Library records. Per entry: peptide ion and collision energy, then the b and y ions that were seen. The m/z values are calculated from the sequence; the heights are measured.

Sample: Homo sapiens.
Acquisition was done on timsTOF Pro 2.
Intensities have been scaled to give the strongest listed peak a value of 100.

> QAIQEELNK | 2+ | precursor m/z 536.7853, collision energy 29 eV
261.1557 62 y2
313.1870 26 b3
374.2398 26 y3
441.2456 41 b4
503.2824 100 y4
632.3250 89 y5
699.3308 74 b6
760.3835 99 y6
873.4677 31 y7
944.5048 26 y8

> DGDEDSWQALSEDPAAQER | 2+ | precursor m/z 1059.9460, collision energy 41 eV
304.1616 56 y2
432.2201 96 y3
503.2572 78 y4
574.2944 58 y5
619.1842 49 b6
671.3471 80 y6
786.3741 78 y7
805.2635 47 b7
915.4166 71 y8
933.3221 44 b8
1002.4487 100 y9
1004.3592 64 b9
1115.5327 18 y10
1117.4432 51 b10
1186.5698 18 y11
1314.6284 20 y12

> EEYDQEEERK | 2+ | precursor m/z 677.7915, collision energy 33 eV
259.0925 98 b2
303.2139 39 y2
432.2565 54 y3
537.1827 87 b4
561.2991 24 y4
665.2413 83 b5
690.3417 100 y5
818.4003 61 y6
933.4272 61 y7
1096.4906 19 y8

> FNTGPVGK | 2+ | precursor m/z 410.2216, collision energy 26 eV
204.1343 41 y2
262.1186 69 b2
303.2027 56 y3
400.2554 100 y4
457.2769 66 y5
558.3246 60 y6
672.3675 76 y7

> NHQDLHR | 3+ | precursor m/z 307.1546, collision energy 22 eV
252.1091 100 b2
312.1779 41 y2
425.2619 24 y3
495.1946 11 b4
540.2889 29 y4
668.3475 24 y5

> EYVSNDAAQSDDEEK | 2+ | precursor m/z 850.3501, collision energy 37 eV
293.1132 63 b2
392.1816 38 b3
405.1980 25 y3
479.2137 92 b4
520.2249 68 y4
593.2566 17 b5
635.2519 60 y5
708.2835 50 b6
722.2839 83 y6
779.3206 20 b7
850.3425 100 y7
850.3577 78 b8
921.3796 17 y8
978.4163 33 b9
992.4167 18 y9
1107.4436 40 y10
1221.4866 40 y11
1308.5186 78 y12

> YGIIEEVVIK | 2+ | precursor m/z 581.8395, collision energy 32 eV
221.0921 19 b2
260.1969 31 y2
334.1761 72 b3
359.2653 32 y3
447.2602 34 b4
458.3337 44 y4
587.3763 65 y5
705.3454 9 b6
716.4189 100 y6
804.4138 9 b7
829.5029 91 y7
942.5870 17 y8
999.6085 73 y9
1016.5663 36 b9

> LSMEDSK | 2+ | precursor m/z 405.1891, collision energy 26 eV
234.1448 22 y2
332.1638 31 b3
349.1718 40 y3
461.2065 11 b4
478.2144 65 y4
609.2549 41 y5
696.2869 100 y6

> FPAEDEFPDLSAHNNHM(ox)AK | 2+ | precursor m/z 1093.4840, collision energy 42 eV
502.2442 87 y4
560.2351 100 b5
689.2777 22 b6
730.3301 22 y6
836.3461 93 b7
938.4261 61 y8
1025.4581 46 y9
1138.5422 63 y10
1350.6219 24 y12

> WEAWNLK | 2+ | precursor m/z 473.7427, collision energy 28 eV
260.1969 71 y2
316.1292 32 b2
374.2398 36 y3
387.1663 31 b3
560.3191 72 y4
573.2456 14 b4
631.3562 100 y5
760.3988 81 y6
800.3726 14 b6